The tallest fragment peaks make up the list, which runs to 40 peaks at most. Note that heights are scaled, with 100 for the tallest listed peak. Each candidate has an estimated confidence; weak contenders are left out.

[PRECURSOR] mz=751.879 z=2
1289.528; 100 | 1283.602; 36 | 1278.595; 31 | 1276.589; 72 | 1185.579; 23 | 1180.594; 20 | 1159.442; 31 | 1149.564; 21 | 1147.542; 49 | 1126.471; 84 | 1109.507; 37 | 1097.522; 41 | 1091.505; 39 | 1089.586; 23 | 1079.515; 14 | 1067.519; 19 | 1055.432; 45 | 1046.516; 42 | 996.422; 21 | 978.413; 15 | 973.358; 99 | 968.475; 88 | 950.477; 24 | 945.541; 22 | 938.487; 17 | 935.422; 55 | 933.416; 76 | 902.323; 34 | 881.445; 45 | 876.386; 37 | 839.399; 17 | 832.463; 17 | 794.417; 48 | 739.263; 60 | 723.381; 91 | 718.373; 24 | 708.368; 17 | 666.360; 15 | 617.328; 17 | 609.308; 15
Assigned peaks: 1147.542 = y10, 1276.589 = y11
Interpretation: LIESM[Oxidation]HKM[Oxidation]ASAPR
Chance of being right: 60%
Alternatives: something unlisted [40%]
Measured neutral mass: 1501.743 Da

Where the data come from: Organisms in this study: Homo sapiens and Toxoplasma gondii RH. Conditions of this sample: strain: RH AP2XII-1 mAID / AP2XI-2 mAID; material: infected human foreskin fibroblast cells; genotype: AP2XII-1 and AP2XI-2 conditional double knockdown (auxin-inducible degron); treatment: indole-3-acetic acid (AP2 depletion); time: 48 h; medium: DMEM with 10% fetal bovine serum. Enzyme: trypsin. For these measurements the instrument was Q Exactive HF.